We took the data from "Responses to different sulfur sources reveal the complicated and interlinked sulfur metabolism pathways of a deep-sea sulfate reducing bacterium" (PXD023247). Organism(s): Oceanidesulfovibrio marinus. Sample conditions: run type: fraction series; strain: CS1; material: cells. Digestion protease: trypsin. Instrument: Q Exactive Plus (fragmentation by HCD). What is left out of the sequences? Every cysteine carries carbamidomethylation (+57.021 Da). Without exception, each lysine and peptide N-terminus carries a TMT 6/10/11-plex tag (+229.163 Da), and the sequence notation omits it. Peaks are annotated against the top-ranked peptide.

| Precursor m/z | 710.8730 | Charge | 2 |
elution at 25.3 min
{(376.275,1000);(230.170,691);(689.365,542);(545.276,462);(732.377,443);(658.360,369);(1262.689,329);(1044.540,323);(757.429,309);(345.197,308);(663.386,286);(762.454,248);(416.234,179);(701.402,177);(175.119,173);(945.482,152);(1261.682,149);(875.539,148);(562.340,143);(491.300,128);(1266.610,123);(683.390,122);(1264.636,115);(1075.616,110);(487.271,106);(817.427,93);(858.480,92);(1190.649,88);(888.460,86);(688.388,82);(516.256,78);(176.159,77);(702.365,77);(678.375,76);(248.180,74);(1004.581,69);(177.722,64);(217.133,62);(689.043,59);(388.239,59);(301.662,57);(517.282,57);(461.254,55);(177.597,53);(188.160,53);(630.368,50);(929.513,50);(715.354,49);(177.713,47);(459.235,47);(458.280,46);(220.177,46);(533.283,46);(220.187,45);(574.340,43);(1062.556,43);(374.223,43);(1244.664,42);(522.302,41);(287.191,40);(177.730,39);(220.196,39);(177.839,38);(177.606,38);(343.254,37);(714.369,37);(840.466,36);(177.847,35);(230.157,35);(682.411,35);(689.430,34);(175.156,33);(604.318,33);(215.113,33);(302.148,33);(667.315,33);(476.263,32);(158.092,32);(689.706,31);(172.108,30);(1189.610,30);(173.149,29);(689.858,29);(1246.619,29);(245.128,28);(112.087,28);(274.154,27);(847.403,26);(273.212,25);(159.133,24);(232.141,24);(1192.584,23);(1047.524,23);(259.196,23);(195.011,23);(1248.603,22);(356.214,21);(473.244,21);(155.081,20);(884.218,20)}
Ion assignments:
| m/z | ion |
|---|---|
| 175.119 | y1 |
| 232.141 | y2 |
| 476.263 | y4 |
| 533.283 | y5 |
| 604.318 | y6 |
| 732.377 | y7 |
| 847.403 | y8 |
| 1047.524 | y10 |
| 287.191 | b1 |
| 374.223 | b2 |
| 461.254 | b3 |
| 574.340 | b4 |
| 689.365 | b5 |
| 817.427 | b6 |
| 888.460 | b7 |
| 945.482 | b8 |
| 1189.610 | b10 |
| 1246.619 | b11 |
| 158.092 | y1-NH3 |
| 215.113 | y2-NH3 |
| 459.235 | y4-NH3 |
| 516.256 | y5-NH3 |
| 715.354 | y7-NH3 |
| 356.214 | b2-H2O |
| 259.196 | a1 |
| 702.365 | precursor-NH3^2 |
| 302.148 | int. GPF |
| 112.087 | immonium R-NH3 |
| 230.170 | whole tag |
Candidates, best first:
#1 GSSLDQAGPFGR (0.99)
Mods: only the fixed ones; Error: +0.4 ppm; Share of listed intensity explained: 29%; Bonds covered: 10 of 11; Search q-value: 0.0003; Protein: Glutamyl-tRNA(Gln) amidotransferase subunit A (gatA, A0ABX6NMF5); Residues: 206-217; Taxon: Oceanidesulfovibrio marinus; Measured neutral mass: 1419.731 Da; Termini: one end was not made by the enzyme; Order not fixed by the main ion series: P9-F10